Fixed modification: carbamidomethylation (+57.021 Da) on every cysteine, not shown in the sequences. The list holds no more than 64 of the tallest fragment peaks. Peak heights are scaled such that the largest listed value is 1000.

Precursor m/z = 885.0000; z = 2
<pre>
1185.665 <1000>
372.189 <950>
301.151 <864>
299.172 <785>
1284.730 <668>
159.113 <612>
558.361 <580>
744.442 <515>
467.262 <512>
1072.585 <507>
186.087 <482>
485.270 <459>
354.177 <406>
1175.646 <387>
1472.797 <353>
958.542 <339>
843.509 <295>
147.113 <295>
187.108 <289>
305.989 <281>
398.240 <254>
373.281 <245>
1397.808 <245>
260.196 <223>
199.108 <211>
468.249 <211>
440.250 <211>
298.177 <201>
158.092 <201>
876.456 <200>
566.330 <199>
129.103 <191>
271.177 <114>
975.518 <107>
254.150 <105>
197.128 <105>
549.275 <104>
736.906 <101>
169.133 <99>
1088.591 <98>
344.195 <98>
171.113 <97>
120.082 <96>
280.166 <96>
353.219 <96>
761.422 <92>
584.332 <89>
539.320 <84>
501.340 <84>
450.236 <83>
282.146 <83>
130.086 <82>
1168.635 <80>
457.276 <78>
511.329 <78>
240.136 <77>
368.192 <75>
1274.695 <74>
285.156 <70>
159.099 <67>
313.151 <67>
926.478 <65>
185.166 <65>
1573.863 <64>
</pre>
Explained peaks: y1+ 147.113, y2+ 260.196, y3+ 373.281, y4+ 501.340, y5+ 558.361, y6+ 744.442, y7+ 843.509, y8+ 958.542, y9+ 1072.585, y10+ 1185.665, y11+ 1284.730, y12+ 1397.808, b2+ 187.108, b3+ 301.151, b4+ 372.189, b5+ 485.270, y1-H2O+ 129.103, y1-NH3+ 130.086, y10-NH3+ 1168.635, b4-H2O+ 354.177, b5-H2O+ 467.262, b5-NH3+ 468.249, b6-H2O+ 566.330, a2+ 159.113, a4+ 344.195, a5+ 457.276, internal NA-CO 158.092, internal NA 186.087, internal VNA 285.156, internal NAL 299.172, internal VNAL 398.240
Match: SVNALVLNDVWGQLLK
Match confidence: 99%
PTMs: none; Theoretical neutral mass: 1767.9883 Da; Explained intensity: 74%; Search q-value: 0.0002; Protein match: Oligopeptidase F (CD630_34890, Q180Y9); Location: 474-489; Species: Clostridioides difficile; Measured neutral mass: 1767.985 Da; Order taken from the database: S1-V2
Likely also present: VPTPTVSLVDLVCELK/2 at m/z 885.49, with b2+ 197.128, b3+ 298.177, y6+ 761.422, y7+ 876.456, y8+ 975.518, y11+ 1274.695, y13+ 1472.797

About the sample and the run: The sample was prepared from Clostridioides difficile 630. Recorded for this sample: strain: 630; material: spores; extract: total spore proteins, urea 8 M. Digestion enzyme: trypsin. The instrument was Q Exactive HF, and the fragmentation method was HCD.